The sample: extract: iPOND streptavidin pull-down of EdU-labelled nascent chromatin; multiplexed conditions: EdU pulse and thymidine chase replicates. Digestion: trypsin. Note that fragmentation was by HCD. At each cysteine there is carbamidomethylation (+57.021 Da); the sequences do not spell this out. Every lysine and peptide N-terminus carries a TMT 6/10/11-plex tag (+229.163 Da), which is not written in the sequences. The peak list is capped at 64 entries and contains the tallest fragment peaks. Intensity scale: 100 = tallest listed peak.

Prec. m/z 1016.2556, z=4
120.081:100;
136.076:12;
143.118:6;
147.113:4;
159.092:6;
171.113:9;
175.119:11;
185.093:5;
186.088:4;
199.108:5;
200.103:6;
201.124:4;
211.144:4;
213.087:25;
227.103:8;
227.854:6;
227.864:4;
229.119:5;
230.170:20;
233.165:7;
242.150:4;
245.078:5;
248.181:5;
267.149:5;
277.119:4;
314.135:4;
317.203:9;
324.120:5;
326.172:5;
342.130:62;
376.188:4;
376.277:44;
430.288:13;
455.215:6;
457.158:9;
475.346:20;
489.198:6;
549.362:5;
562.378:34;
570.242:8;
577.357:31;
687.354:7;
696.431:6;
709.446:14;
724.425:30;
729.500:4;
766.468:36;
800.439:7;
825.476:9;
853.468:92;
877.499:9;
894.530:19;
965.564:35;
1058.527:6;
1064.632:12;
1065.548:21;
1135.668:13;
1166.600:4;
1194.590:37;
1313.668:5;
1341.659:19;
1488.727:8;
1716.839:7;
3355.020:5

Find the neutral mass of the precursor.
Result 4060.993 Da; calc: (m/z − 1.00728) × 4.

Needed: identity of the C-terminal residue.
Lysine (K)

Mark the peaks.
{"376.277": "y1 +K", "475.346": "y2 +V", "562.378": "y3 +S", "709.446": "y4 +F", "766.468": "y5 +G", "894.530": "y6 +Q", "965.564": "y7 +A", "1064.632": "y8 +V", "1135.668": "y9 +A", "317.203": "b1 +S", "430.288": "b2 +L", "577.357": "b3 +F", "724.425": "b4 +F", "853.468": "b5 +E", "1065.548": "b7 +PD", "1194.590": "b8 +E", "1341.659": "b9 +F", "1488.727": "b10 +F", "1716.839": "b12 +ID", "877.499": "y6-NH3", "549.362": "a3", "696.431": "a4", "825.476": "a5", "1166.600": "a8", "1313.668": "a9", "143.118": "GI-CO internal", "171.113": "GI internal", "185.093": "PD-CO internal", "186.088": "NA internal", "199.108": "EP-CO internal", "200.103": "AQ internal", "201.124": "ID-CO internal", "213.087": "PD internal", "227.103": "EP internal", "229.119": "ID internal", "242.150": "GIA internal", "245.078": "DE internal", "277.119": "FE internal", "324.120": "EPD-H2O internal", "326.172": "IDP internal", "342.130": "EPD internal", "376.188": "FID internal", "455.215": "IDPE internal", "457.158": "DPED internal", "489.198": "FEPD internal", "570.242": "PEDLD internal", "120.081": "immonium F", "230.170": "tag ion"}

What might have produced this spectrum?
SLFFEPDEFFIDPEDLDDNANGGIAVAQGFSVK
Confidence in the match: 99%

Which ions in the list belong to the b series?
b1, b2, b3, b4, b5, b7, b8, b9, b10 and b12.

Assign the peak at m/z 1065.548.
At m/z 1065.548 the ion is b7, which denotes the first 7 residues (SLFFEPD), charge 1+.